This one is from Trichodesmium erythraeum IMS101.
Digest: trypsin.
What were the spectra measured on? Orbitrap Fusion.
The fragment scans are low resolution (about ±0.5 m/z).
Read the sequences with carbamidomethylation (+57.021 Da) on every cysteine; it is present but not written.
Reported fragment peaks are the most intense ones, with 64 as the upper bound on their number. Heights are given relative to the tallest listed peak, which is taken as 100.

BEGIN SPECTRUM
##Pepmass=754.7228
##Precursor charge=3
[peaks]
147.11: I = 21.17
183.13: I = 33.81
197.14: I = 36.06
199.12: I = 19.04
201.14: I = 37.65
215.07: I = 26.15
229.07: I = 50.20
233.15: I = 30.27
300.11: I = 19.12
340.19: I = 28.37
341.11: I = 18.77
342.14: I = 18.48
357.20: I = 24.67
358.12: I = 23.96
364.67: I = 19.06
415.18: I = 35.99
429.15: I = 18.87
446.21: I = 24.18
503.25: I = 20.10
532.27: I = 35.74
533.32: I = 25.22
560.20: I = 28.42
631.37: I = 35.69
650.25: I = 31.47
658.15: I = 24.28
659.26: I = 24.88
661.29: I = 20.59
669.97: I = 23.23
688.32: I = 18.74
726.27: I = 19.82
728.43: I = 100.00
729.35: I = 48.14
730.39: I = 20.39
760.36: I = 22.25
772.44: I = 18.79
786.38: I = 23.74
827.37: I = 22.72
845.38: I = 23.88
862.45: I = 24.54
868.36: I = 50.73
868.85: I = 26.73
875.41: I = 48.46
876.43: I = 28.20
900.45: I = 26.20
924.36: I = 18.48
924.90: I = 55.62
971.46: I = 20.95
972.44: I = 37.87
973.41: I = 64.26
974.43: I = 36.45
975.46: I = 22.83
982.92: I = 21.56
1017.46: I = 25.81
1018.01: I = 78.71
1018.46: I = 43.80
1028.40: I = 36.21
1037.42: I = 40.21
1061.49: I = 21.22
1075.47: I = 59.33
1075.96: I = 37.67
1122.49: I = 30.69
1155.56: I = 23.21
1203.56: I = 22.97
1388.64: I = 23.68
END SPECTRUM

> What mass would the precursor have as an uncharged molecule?
Take the m/z, subtract 1.00728, multiply what remains by 3, and you get 2261.147 Da.

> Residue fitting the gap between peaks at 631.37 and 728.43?
The residue matching the gap of 97.06 is proline (P), residue mass 97.05.

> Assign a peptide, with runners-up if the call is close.
LDADIYRPDAAGEFPVILMR - almost certain, 99%

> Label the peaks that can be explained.
a2 (201.14), b2 (229.07), b3 (300.11), y6^2 (364.67), b4 (415.18), y4 (532.27), y5 (631.37), y6 (728.43), y6 isotope (729.35), y14^2 (786.38), y15^2 (868.36), y7 (875.41), y7 isotope (876.43), y16^2 (924.90), y18^2 (1018.01), y9 (1061.49), y19^2 (1075.47), y11 (1203.56)